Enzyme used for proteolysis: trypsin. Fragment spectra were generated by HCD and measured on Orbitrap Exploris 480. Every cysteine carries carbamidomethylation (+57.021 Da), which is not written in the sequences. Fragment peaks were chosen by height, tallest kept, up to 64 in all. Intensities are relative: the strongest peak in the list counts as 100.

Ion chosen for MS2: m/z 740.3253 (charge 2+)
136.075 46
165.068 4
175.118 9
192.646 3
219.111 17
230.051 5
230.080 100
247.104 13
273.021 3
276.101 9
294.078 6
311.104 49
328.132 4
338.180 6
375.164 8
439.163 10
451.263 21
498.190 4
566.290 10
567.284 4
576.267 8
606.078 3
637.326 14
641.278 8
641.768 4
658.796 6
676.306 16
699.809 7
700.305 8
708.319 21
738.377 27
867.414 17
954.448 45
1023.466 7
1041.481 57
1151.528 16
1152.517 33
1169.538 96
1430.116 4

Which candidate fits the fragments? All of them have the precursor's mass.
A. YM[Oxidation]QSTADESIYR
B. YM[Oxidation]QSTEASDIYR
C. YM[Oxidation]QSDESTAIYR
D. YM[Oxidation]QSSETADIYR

Best fit: D
Totals of matched b and y ions: 9 for A, 10 for B, 9 for C and 13 for D.

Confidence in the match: 99%
Ion assignments: 136.075 imm Y | 175.118 y1 | 247.104 b2-CH4SO | 276.101 int M[Oxidation]Q | 311.104 b2 | 338.180 y2 | 375.164 b3-CH4SO | 439.163 b3 | 451.263 y3 | 566.290 y4 | 576.267 y10-H2O^2+ | 637.326 y5 | 658.796 y11^2+ | 708.319 precursor-CH4SO^2+ | 738.377 y6 | 867.414 y7 | 954.448 y8 | 1023.466 y9-H2O | 1041.481 y9 | 1151.528 y10-H2O | 1152.517 y10-NH3 | 1169.538 y10